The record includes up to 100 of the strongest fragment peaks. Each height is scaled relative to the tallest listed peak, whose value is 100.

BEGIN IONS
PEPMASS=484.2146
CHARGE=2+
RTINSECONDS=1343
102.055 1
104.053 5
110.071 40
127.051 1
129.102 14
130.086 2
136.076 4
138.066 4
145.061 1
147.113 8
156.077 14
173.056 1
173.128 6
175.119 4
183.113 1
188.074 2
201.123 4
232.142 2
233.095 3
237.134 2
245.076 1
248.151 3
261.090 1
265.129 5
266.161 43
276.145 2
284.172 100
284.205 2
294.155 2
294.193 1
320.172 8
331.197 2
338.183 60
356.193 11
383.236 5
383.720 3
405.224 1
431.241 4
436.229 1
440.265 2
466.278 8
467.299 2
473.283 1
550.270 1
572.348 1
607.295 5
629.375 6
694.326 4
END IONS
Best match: GDTSGNFNR
Confidence: strong, 90%
Modifications: none | Molecular formula: C38H58N14O16 | Precursor error: -0.9 ppm | Share of listed intensity explained: 4% | Bonds covered: 6 of 8 | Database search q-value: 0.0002 | From protein: Annexin (Anxb13, Q8WPH0) | Residues: 310-318 | Organism: Bombyx mori | Measured neutral mass: 966.415 Da | Order not shown by the fragments: G1-D2, F7-N8
Peak annotations:
ion	m/z
a2	145.061
b2	173.056
y1	175.119
y3	436.229
y4	550.270
y5	607.295
y6	694.326

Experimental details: The sample was prepared from Bombyx mori. The sample: material: whole animal; time: egg, freshly laid (white); stage: egg. Peptides were produced with trypsin as the protease. Setup: Orbitrap Exploris 480, HCD.